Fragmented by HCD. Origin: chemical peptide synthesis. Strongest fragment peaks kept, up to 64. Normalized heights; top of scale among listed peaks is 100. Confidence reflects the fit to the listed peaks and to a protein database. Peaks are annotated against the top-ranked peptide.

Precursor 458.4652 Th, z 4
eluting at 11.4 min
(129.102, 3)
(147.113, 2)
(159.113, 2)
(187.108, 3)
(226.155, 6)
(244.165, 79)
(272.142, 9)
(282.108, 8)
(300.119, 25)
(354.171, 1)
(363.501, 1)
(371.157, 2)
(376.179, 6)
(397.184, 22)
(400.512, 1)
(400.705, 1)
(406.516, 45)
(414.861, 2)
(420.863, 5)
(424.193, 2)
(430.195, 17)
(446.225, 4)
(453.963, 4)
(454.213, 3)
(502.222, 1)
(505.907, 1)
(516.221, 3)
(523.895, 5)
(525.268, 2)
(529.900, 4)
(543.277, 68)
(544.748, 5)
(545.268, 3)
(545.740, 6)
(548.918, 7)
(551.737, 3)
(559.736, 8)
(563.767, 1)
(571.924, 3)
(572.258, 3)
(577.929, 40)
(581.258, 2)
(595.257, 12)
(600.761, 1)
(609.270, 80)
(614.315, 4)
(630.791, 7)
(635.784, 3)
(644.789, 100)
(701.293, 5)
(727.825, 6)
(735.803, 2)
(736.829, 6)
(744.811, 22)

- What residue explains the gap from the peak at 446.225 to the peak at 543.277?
  The separation is 97.052, consistent with proline (P) at residue mass 97.053.

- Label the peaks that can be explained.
  129.10 -> y1-H2O, 147.11 -> y1, 159.11 -> a2, 187.11 -> b2, 226.16 -> y2-H2O, 244.17 -> y2, 272.14 -> y5^2, 282.11 -> int(PSD-H2O), 300.12 -> int(PSD), 363.50 -> b9^3, 371.16 -> int(APSD), 400.71 -> b7^2, 406.52 -> b10^3, 430.20 -> b11^3, 446.23 -> y4, 453.96 -> precursor-H2O^4, 454.21 -> precursor-NH3^4, 505.91 -> y13^3, 525.27 -> y5-H2O, 529.90 -> b14^3, 543.28 -> y5, 544.75 -> b9^2, 548.92 -> y14^3, 577.93 -> y15^3, 600.76 -> b10-NH3^2, 609.27 -> b10^2, 614.32 -> y6, 635.78 -> b11-H2O^2, 644.79 -> b11^2, 727.83 -> b13-H2O^2, 736.83 -> b13^2

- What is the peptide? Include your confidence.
  1) VSEGRRDQC(cam)EAPSDPK	99%

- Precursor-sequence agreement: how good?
  The error is -0.5 ppm, given a calculated m/z of 458.4654.

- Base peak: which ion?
  The peak at m/z 644.789 is assigned to b11^2, which represents the first 11 residues (VSEGRRDQCEA), charge 2+.

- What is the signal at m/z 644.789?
  Ion: b11^2. m/z: 644.789. Corresponds to the first 11 residues (VSEGRRDQCEA), charge 2+.

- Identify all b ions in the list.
  b2, b7, b9, b10, b11, b13 and b14.